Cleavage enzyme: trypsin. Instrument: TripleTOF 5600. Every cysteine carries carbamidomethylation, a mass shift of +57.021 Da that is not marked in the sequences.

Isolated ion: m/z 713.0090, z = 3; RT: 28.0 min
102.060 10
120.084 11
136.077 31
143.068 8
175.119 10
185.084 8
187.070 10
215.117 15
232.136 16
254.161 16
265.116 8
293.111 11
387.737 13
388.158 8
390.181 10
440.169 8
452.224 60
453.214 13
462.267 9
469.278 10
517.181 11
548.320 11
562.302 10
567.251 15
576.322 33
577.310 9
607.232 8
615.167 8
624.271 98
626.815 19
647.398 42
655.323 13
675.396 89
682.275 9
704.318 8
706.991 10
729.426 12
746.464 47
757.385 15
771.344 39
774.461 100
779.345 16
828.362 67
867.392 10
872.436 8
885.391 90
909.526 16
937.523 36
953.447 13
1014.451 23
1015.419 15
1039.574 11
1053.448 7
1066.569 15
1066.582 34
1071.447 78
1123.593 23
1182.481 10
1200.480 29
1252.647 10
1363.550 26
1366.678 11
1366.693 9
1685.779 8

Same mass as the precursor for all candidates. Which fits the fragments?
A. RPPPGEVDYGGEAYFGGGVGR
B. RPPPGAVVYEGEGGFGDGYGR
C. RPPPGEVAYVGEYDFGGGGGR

B, that is, RPPPGAVVYEGEGGFGDGYGR. The number of matched b and y ions is 4 for A, 28 for B and 11 for C.

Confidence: 99%
Interpreted peaks:
175.12,y1 +R
232.14,y2 +G
452.22,y4 +GY
567.25,y5 +D
624.27,y6 +G
771.34,y7 +F
828.36,y8 +G
885.39,y9 +G
1071.45,y11 +GE
1200.48,y12 +E
1363.55,y13 +Y
682.28,y13++
254.16,b2 +RP
576.32,b6
675.40,b7 +V
774.46,b8 +V
387.74,b8++
937.52,b9 +Y
1066.57,b10 +E
1123.59,b11 +G
562.30,b11++
1252.65,b12 +E
626.82,b12++
655.32,b13++ +G
1366.68,b14 +G
757.39,b15++ +F
1685.78,b17 +GD
953.45,b19++ +GY
215.12,y2-NH3
867.39,y9-H2O
1053.45,y11-H2O
1182.48,y12-H2O
647.40,a7
746.46,a8
909.53,a9
706.99,parent-H2O+++
187.07,internal EG
265.12,internal YE-CO
293.11,internal YE
136.08,immonium Y